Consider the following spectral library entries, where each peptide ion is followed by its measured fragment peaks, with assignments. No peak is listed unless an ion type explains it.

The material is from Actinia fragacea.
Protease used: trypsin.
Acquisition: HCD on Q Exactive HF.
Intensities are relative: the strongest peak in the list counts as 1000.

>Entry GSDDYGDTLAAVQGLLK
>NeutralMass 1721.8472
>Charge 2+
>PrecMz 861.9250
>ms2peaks
(129.102,121)[y1-H2O] (136.075,304)[imm Y] (145.060,140)[b2] (147.112,166)[y1] (215.138,142)[int TL] (242.076,159)[b3-H2O] (260.086,128)[b3] (260.195,141)[y2]
(357.102,133)[b4-H2O] (375.111,384)[b4] (430.300,347)[y4] (510.179,274)[a5] (538.174,148)[b5] (541.329,143)[y5-NH3] (558.358,315)[y5] (657.426,313)[y6]
(728.463,427)[y7] (799.498,852)[y8] (912.583,361)[y9] (1013.629,353)[y10] (1128.657,246)[y11] (1185.677,1000)[y12] (1348.740,213)[y13]
$$$$
Est. probability: 99%

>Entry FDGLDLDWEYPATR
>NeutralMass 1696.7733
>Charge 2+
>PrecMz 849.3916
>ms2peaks
(120.080,513)[imm F] (136.075,215)[imm Y] (159.091,245)[imm W] (169.096,273)[int PA] (235.107,145)[a2] (263.102,409)[b2] (286.138,182)[int DGL] (320.123,951)[b3]
(401.164,358)[int DGLD] (444.253,941)[y4] (548.232,279)[b5] (607.315,738)[y5] (922.436,790)[y7] (1037.461,1000)[y8] (1150.545,494)[y9] (1265.576,761)[y10]
$$$$
Est. probability: 99%

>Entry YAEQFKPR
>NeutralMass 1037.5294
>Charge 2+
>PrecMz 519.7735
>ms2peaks
(101.072,108)[imm Q] (102.056,138)[imm E] (120.081,142)[imm F] (136.076,1000)[imm Y] (175.119,231)[y1] (207.113,561)[a2] (235.108,348)[b2] (272.172,323)[y2]
(393.717,194)[y6-H2O++] (400.267,173)[y3] (402.722,87)[y6++] (438.240,201)[y7++] (547.335,341)[y4] (675.393,284)[y5] (804.436,418)[y6] (875.473,210)[y7]
$$$$
Est. probability: 99%

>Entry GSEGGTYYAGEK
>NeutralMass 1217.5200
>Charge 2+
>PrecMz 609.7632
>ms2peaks
(102.055,897)[imm E] (117.065,297)[a2] (127.050,370)[b2-H2O] (129.102,987)[y1-H2O] (130.086,192)[y1-NH3] (136.075,533)[imm Y] (145.060,470)[b2] (147.112,548)[y1]
(187.071,176)[int EG] (189.086,158)[int SE-CO] (199.071,169)[int SE-H2O] (217.081,157)[int SE] (256.091,368)[b3-H2O] (333.175,617)[y3] (404.212,640)[y4] (567.274,825)[y5]
(730.336,531)[y6] (831.384,228)[y7] (888.409,419)[y8] (927.414,167)[y9-H2O] (945.426,1000)[y9] (1056.454,165)[y10-H2O]
$$$$
Est. probability: 99%

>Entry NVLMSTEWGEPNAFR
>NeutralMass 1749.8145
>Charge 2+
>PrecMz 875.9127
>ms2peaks
(120.080,159)[imm F] (186.123,741)[a2] (214.117,1000)[b2] (327.201,474)[b3] (604.316,449)[y5] (790.380,376)[y7] (976.457,448)[y8] (1105.501,206)[y9]
(1206.542,186)[y10] (1293.578,445)[y11] (1424.611,409)[y12] (1537.704,217)[y13]
$$$$
Est. probability: 99%